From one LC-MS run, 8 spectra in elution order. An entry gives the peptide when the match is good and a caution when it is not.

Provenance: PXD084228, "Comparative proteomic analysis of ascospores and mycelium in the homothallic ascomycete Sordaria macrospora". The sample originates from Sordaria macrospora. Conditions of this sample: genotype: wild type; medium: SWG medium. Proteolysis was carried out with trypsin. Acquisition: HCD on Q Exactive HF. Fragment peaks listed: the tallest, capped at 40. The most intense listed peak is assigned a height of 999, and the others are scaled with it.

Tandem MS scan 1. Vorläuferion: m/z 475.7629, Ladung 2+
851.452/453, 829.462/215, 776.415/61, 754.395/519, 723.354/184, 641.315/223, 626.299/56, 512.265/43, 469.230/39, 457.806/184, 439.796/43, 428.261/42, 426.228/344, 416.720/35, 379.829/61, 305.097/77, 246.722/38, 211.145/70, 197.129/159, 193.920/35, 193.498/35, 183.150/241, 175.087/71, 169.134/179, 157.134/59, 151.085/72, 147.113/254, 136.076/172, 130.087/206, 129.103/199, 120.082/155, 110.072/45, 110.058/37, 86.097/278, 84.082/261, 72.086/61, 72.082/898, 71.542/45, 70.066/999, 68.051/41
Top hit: VPLEETLK plus a sodium ion in place of a proton (+21.982 Da), site not determined
Certainty: 90%
Precursor neutral mass: 949.511 Da
Peak annotations:
70.066	imm P
72.082	imm V
84.082	imm K-NH3
86.097	imm L/I
129.103	y1-H2O
130.087	y1-NH3
147.113	y1
169.134	a2
183.150	internal PL-CO
197.129	b2
211.145	internal PL
426.228	y7²⁺
512.265	y4
641.315	y5
754.395	y6
851.452	y7

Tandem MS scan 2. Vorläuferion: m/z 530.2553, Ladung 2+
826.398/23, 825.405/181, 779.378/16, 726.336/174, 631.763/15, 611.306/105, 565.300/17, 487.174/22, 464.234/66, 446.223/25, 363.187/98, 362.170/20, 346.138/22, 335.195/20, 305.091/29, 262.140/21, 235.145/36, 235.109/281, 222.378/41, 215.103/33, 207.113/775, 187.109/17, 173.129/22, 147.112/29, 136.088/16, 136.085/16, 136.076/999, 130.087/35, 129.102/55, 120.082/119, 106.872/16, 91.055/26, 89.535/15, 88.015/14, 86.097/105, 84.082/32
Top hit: AYVDFTTS(+27.99)K
Certainty: 85%
Competing matches: something else [15%]
From protein: alcohol dehydrogenase (SMACR_02442, A0A8S8ZTK0) | Location: 221-229 | Taxon: Sordaria macrospora | Precursor neutral mass: 1058.496 Da
Peak annotations:
84.082	imm K-NH3
120.082	imm F
129.102	y1-H2O
130.087	y1-NH3
136.076	imm Y
147.112	y1
187.109	internal VD-CO
207.113	a2
215.103	internal VD
235.109	b2
262.140	y2
362.170	internal VDF
363.187	y3
446.223	y4-H2O
464.234	y4
611.306	y5
726.336	y6
825.405	y7

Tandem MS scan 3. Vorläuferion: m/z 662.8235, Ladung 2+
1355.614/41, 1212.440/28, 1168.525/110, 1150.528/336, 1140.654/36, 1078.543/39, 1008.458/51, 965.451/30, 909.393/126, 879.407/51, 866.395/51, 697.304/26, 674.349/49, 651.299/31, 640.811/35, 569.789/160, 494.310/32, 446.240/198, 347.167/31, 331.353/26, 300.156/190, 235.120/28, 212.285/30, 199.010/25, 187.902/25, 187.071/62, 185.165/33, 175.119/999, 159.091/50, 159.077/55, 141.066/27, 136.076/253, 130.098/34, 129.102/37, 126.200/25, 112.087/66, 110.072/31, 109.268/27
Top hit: GELVTEVEVGDR and a sodium ion in place of a proton (+21.982 Da), position not fixed by the fragments
Certainty: 90%
From protein: alcohol dehydrogenase (SMACR_02442, A0A8S8ZTK0) | Location: 80-91 | Taxon: Sordaria macrospora | Precursor neutral mass: 1323.632 Da
Peak annotations:
112.087	imm R-NH3
159.077	a2
175.119	y1
187.071	b2
300.156	b3
347.167	y3
446.240	y4
569.789	y10²⁺
651.299	b6
674.349	y6
879.407	b8
909.393	y8-NH3
1008.458	y9-NH3
1150.528	b11

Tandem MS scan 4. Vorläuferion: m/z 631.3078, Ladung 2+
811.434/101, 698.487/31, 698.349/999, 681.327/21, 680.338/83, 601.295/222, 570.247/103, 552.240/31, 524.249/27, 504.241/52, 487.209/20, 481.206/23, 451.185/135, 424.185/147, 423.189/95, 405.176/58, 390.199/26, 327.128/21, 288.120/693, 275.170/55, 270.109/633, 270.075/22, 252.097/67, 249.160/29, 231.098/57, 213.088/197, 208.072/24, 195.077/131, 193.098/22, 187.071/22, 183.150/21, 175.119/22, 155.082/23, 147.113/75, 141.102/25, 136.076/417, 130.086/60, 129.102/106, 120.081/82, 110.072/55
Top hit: (+27.99)-TTGYLPPNDGAK
Certainty: 90%
From protein: Malate dehydrogenase (SMACR_07106, A0A8S8ZPP0) | Location: 54-65 | Taxon: Sordaria macrospora | Precursor neutral mass: 1260.601 Da
Peak annotations:
129.102	y1-H2O
130.086	y1-NH3
136.076	imm Y
147.113	y1
213.088	b2-H2O
231.098	b2
270.109	b3-H2O
275.170	y3
288.120	b3
327.128	internal PND
390.199	y4
423.189	a4
424.185	internal PPND
451.185	b4
481.206	internal PPNDG
504.241	y5
552.240	internal PPNDGA
601.295	y6
680.338	y7-H2O
681.327	y7-NH3
698.349	y7
811.434	y8

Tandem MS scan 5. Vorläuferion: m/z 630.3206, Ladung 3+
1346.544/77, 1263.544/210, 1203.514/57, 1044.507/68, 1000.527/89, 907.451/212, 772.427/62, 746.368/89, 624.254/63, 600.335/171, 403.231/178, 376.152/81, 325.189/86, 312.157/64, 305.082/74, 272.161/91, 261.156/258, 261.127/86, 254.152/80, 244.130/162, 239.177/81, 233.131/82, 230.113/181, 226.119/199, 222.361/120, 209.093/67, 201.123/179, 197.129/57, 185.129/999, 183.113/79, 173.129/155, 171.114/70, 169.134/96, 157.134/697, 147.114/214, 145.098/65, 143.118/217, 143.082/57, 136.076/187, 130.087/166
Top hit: no confident match
Precursor neutral mass: 1887.940 Da

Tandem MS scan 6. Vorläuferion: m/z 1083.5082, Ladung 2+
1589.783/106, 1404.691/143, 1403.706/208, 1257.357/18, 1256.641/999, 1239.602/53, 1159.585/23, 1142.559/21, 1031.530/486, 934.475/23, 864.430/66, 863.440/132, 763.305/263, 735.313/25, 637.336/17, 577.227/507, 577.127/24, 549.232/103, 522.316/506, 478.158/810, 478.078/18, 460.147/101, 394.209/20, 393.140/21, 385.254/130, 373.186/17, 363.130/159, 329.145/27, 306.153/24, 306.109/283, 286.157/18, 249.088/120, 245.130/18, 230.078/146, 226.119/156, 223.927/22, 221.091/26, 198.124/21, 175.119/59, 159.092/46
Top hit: (+27.99)-GYGGDVWFPQPAPEDHPLR
Certainty: 90%
From protein: Formate dehydrogenase (SMACR_02657, A0A8S9A2M9) | Location: 352-370 | Taxon: Sordaria macrospora | Precursor neutral mass: 2165.002 Da
Peak annotations:
159.092	imm W
175.119	y1
198.124	internal PQ-CO
221.091	a2
226.119	internal PQ
230.078	internal GGD
245.130	internal FP
249.088	b2
286.157	internal VW
306.109	b3
329.145	internal GGDV
363.130	b4
373.186	internal FPQ
385.254	y3
393.140	internal YGGD
394.209	internal PQPA
460.147	b5-H2O
478.158	b5
522.316	y4
549.232	a6
577.227	b6
637.336	y5
735.313	a7
763.305	b7
863.440	y7
934.475	y8
1031.530	y9
1142.559	y10-NH3
1159.585	y10
1239.602	y11-NH3
1256.641	y11
1403.706	y12
1589.783	y13

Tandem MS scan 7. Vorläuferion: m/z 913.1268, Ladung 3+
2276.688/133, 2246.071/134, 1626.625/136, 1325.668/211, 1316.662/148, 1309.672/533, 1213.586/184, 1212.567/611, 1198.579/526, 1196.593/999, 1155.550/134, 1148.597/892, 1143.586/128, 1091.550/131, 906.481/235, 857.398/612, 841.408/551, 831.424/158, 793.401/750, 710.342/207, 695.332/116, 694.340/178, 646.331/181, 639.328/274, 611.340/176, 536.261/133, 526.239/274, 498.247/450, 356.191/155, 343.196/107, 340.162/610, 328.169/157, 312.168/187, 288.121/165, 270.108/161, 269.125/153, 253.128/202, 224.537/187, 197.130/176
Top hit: ITM(+15.99)IEAGVAPGGGAWLGGQLFSAMVMR picked at isotope +1
Certainty: 45%
Competing matches: ITMIEAGVAPGGGAWLGGQLFSAM(+15.99)VMR picked at isotope +1 [5%]; ITMIEAGVAPGGGAWLGGQLFSAMVM(+15.99)R picked at isotope +1 [5%]; something else [45%]
Precursor neutral mass: 2736.359 Da (M+1 peak)
Peak annotations (best match):
197.130	b2-H2O
269.125	internal PGGG
340.162	internal PGGGA
356.191	internal LGGQ
526.239	internal PGGGAW
536.261	y4
611.340	b6-CH4SO
646.331	y12-H2O²⁺
694.340	y6
831.424	b8
841.408	y7
1196.593	y11
1309.672	y12

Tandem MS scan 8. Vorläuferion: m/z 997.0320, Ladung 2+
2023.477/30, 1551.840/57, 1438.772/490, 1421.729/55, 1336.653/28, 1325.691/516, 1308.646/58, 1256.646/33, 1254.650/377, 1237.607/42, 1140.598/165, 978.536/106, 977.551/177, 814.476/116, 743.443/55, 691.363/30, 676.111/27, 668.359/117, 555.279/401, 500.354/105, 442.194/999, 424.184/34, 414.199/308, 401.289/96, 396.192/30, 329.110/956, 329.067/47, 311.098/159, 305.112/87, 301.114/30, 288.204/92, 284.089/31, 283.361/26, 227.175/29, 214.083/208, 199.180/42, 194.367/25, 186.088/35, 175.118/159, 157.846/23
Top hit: (+27.99)-NADLILANYYANEVLLR
Certainty: 90%
From protein: Curved DNA-binding protein (SMACR_01860, A0A8S8ZYR5) | Location: 145-161 | Taxon: Sordaria macrospora | Precursor neutral mass: 1992.049 Da
Peak annotations:
175.118	y1
186.088	a2
199.180	internal LI-CO
214.083	b2
227.175	internal LI
288.204	y2
301.114	a3
311.098	b3-H2O
329.110	b3
401.289	y3
414.199	a4
424.184	b4-H2O
442.194	b4
500.354	y4
555.279	b5
668.359	b6
743.443	y6
814.476	y7
977.551	y8
1140.598	y9
1237.607	y10-NH3
1254.650	y10
1308.646	y11-NH3
1325.691	y11
1421.729	y12-NH3
1438.772	y12
1551.840	y13